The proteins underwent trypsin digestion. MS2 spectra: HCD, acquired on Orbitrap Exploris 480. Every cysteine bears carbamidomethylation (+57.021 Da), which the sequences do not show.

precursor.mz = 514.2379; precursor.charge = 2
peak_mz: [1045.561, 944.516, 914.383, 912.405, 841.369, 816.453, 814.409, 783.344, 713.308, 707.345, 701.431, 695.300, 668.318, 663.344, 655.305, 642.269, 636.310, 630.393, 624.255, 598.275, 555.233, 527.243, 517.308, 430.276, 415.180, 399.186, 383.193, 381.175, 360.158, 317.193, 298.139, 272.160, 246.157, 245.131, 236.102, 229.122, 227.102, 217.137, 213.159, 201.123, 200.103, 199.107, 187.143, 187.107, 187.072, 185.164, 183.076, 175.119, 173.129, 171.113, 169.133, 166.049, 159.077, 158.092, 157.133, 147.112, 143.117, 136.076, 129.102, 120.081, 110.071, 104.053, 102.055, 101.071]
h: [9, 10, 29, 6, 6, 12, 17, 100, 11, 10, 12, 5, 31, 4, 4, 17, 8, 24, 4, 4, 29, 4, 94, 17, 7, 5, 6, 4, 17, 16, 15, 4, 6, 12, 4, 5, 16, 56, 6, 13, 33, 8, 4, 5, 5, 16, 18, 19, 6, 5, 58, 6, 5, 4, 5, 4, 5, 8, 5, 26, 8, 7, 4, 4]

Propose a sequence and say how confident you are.
LMDLGCYR 90%; alternatively LMDIGCYR 10%
Mass alone cannot separate the I and L versions.

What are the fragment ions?
M immonium (104.053), Y immonium (136.076), y1-NH3 (158.092), y1 (175.119), a2 (217.137), b2 (245.131), b3 (360.158), y4 (555.233), y5 (668.318), y6 (783.344), y7 (914.383)
Probable co-eluting peptide: AQPEATGADAISLAAR (3+, m/z 514.60): b2 (200.103), y2 (246.157), y3 (317.193), y4 (430.276), y5 (517.308), y6 (630.393), b7 (655.305), y7 (701.431), y8 (816.453), b9 (841.369), b10 (912.405), y10 (944.516), y11 (1045.561)